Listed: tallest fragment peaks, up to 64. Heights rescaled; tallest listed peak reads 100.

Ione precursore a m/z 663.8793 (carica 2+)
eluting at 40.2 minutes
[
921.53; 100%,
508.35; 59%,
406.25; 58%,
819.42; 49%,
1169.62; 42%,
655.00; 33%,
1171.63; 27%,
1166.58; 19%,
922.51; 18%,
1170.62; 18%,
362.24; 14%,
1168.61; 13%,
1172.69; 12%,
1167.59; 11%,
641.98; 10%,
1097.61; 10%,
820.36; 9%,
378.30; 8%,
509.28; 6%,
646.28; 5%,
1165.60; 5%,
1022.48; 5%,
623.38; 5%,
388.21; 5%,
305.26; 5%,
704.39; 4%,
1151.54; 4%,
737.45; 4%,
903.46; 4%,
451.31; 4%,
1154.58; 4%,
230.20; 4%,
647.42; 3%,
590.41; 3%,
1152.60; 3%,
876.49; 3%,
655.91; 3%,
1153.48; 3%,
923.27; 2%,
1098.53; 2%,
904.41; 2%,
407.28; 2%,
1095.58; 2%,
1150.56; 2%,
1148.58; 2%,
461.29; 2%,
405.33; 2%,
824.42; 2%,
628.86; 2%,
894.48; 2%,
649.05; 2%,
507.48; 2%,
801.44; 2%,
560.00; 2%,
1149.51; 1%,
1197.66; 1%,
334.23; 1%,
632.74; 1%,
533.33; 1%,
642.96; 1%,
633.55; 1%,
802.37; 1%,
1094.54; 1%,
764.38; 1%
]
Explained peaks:
451.31  y1 +K[+304.2071]
508.35  y2 +G
623.38  y3 +D
737.45  y4 +N
921.53  y6 +PS
406.25  b1 +[+304.2071]-T
590.41  b3 +PS
704.39  b4 +N
819.42  b5 +D
876.49  b6 +G
903.46  y6-18
801.44  b5-18
378.30  a1
655.00  precursor-18^2
407.28  b1 iso1
509.28  y2 iso1
820.36  b5 iso1
922.51  y6 iso1
Possible peptides: {"[+304.2071]-TPSNDGK[+304.2071]": "99%"}
Chemical formula: C44[13C]14H97N11[15N]4O19; Precursor error: +0.3 ppm; Explained intensity: 58%; Bond coverage: 5 of 6; Source protein: Mediator of RNA polymerase II transcription subunit 1 (MED1, Q15648); Residues: 998-1004; Species: Homo sapiens

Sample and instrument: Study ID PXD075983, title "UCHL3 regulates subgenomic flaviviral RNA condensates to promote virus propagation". Sample from Homo sapiens. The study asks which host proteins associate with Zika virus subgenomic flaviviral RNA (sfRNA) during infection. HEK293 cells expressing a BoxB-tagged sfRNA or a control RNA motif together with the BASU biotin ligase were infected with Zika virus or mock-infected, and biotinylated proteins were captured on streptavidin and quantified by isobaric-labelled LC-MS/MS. The sample: strain: HEK293; material: streptavidin pulldown of cell lysate; extract: biotinylated proteins (BASU proximity labelling, streptavidin enrichment); mixed conditions: ZIKV sfRNA-BoxB or control RNA motif, Zika virus or mock infection. Proteolytic enzyme: trypsin. Acquired on Q Exactive HF with CID. The fragment scans are low resolution (about ±0.5 m/z).